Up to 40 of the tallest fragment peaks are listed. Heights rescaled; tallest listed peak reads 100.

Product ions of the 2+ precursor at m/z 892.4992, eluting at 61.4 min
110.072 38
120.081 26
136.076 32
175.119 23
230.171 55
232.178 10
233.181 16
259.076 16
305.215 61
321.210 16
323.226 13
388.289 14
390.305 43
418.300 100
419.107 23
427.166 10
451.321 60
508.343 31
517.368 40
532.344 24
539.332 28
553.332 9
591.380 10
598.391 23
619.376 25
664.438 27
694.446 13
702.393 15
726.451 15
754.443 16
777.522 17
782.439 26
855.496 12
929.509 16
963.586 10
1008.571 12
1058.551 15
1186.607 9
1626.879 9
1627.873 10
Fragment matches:
| m/z | ion |
|---|---|
| 451.32 | y1 +K[+304.2071] |
| 598.39 | y2 +F |
| 726.45 | y3 +Q |
| 855.50 | y4 +E |
| 418.30 | b1 +[+304.2071]-L |
| 532.34 | b2 +N |
| 619.38 | b3 +S |
| 782.44 | b4 +Y |
| 929.51 | b5 +F |
| 1058.55 | b6 +E |
| 1186.61 | b7 +Q |
| 390.31 | a1 |
| 591.38 | a3 |
| 754.44 | a4 |
| 120.08 | F immonium |
| 136.08 | Y immonium |
| 305.22 | intact tag |
Leading candidate: [+304.2071]-LNSYFEQFK[+304.2071]
Est. probability: 99%
Mods: a TMTpro tag on the N-terminus and a TMTpro tag on K9
Elemental formula: C72[13C]14H128N14[15N]4O22
Theoretical neutral mass: 1782.9802 Da
Precursor mass error: +2.1 ppm
Matched intensity: 53%
Source protein: Inositol polyphosphate-4-phosphatase type I A (INPP4A, Q96PE3)
Residues: 830-838

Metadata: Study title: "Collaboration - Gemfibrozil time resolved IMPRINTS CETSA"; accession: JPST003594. The sample derives from Homo sapiens. Experimental condition: strain: PC3; fraction: 18. The digestion used trypsin. MS2 spectra: HCD, acquired on Q Exactive.